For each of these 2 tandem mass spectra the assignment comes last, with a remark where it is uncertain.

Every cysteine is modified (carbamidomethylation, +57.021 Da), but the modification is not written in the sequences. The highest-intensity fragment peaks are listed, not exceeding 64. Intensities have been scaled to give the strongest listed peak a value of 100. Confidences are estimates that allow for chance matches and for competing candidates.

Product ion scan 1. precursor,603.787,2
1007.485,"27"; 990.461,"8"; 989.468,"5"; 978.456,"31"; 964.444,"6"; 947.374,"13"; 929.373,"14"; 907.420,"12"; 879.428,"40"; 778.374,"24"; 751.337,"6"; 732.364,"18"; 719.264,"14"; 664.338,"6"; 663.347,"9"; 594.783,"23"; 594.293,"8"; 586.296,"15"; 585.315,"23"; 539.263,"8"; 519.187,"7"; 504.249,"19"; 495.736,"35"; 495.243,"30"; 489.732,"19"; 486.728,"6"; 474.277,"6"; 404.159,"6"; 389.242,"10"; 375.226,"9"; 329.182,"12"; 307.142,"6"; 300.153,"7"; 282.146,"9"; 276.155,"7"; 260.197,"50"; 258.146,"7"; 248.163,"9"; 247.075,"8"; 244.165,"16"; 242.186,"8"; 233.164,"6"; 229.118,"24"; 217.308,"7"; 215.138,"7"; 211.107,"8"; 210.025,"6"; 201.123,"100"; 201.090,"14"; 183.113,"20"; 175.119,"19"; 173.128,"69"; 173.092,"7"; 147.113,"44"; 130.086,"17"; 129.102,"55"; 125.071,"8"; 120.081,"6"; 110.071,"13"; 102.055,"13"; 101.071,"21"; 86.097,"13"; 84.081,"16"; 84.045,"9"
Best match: EVAEN[Deamidated]CKDIK (almost certain, 99%)
PTMs: deamidation on N5
Matched intensity: 50%
Protein's organism: Mus musculus
Peak annotations: 84.045 imm. E-H2O; 84.081 imm. K-NH3; 86.097 imm. L/I; 102.055 a1; 129.102 y1-H2O; 130.086 y1-NH3; 147.113 y1; 201.123 a2; 211.107 b2-H2O; 229.118 b2; 242.186 y2-H2O; 260.197 y2; 282.146 b3-H2O; 300.153 b3; 375.226 y3; 404.159 int(N[Deamidated]CK); 489.732 y8²⁺; 519.187 int(N[Deamidated]CKD); 539.263 y9²⁺; 594.783 precursor-H2O²⁺; 663.347 y5; 778.374 y6; 907.420 y7; 929.373 b8-H2O; 947.374 b8; 978.456 y8

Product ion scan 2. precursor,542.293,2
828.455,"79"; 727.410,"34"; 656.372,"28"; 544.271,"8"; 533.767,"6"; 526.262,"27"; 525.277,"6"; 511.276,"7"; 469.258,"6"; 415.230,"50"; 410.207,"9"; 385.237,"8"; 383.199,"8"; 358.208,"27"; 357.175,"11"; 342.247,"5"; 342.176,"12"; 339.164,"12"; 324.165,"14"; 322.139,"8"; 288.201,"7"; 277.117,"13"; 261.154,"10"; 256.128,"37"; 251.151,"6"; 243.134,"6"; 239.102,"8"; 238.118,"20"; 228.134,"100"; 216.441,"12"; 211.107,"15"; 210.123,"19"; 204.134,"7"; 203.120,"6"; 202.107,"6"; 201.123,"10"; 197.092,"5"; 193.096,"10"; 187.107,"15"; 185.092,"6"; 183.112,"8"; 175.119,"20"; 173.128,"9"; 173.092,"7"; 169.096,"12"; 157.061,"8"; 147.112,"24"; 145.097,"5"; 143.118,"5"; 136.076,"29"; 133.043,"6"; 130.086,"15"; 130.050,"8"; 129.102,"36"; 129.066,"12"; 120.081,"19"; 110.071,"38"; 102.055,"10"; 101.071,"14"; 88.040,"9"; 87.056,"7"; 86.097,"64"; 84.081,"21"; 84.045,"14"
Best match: [Acetyl]-NVTAIQGPGGK (more likely than not, 80%) or anything else (less likely, 20%)
Peak annotations: 84.045 imm. Q-NH3; 84.081 imm. K-NH3; 86.097 imm. L/I; 87.056 imm. N; 101.071 imm. Q; 129.066 a1; 129.102 y1-H2O; 130.086 y1-NH3; 145.097 int(TA-CO); 147.112 y1; 157.061 b1; 173.092 int(TA); 173.128 int(VT-CO); 183.112 int(VT-H2O); 187.107 y2-NH3; 201.123 int(VT); 204.134 y2; 228.134 a2; 238.118 b2-H2O; 239.102 b2-NH3; 256.128 b2; 261.154 y3; 339.164 b3-H2O; 357.175 b3; 358.208 y4; 410.207 b4-H2O; 415.230 y5; 526.262 y6-NH3; 656.372 y7; 727.410 y8; 828.455 y9

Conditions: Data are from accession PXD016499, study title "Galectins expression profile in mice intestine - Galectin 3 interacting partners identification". Sample species: Mus musculus. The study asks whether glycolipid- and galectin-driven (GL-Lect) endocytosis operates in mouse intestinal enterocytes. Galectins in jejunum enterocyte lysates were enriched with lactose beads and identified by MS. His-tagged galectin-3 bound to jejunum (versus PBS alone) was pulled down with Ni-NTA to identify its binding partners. The sample: strain: C57BL/6; material: jejunum enterocytes. Proteolytic enzyme: trypsin. Fragmentation type: HCD.